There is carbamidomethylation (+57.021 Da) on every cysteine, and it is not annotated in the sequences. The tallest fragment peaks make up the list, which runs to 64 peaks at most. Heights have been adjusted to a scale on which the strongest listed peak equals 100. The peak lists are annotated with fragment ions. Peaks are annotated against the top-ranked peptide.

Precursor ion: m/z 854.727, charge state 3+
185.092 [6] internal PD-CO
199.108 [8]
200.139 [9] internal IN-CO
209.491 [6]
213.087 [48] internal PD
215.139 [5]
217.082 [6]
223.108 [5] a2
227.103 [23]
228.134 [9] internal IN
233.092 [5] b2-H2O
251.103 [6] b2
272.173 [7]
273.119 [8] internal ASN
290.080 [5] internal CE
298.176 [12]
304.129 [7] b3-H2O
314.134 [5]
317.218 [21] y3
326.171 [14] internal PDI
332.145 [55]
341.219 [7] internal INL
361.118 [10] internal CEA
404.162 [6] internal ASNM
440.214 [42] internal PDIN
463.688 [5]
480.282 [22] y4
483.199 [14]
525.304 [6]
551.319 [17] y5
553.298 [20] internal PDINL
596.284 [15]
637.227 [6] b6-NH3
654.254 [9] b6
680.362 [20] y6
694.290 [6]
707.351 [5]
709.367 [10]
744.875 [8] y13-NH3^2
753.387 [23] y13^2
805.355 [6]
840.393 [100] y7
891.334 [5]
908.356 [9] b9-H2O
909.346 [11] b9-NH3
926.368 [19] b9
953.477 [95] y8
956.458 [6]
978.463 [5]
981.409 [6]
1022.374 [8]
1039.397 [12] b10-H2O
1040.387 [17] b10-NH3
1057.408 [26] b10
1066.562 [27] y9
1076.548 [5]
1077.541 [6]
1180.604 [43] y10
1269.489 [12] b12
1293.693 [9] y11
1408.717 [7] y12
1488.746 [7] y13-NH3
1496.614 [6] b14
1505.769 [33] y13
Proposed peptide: YSASNMSQGMPDINLLCEAYGIK [0.99]
Modifications: only the fixed ones
Elemental formula: C109H172N28O37S3
Theoretical neutral mass: 2561.1600 Da
Intensity explained: 77%
Bond coverage: 14 of 22
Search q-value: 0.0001
Source protein: Acetolactate synthase (ilvG, P73913)
Species: Synechocystis sp.

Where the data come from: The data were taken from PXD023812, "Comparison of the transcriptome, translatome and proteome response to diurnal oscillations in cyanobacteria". Species of origin: Synechocystis sp. PCC 6803 substr. GT-I. Experimental condition: strain: PCC 6803 substrain GT-I; material: cells; medium: BG-11; setting: turbidostat photobioreactor, artificial day-night light regime, 7% CO2. Proteolysis was carried out with trypsin. The instrument in this experiment was Q Exactive HF; ions were fragmented by HCD.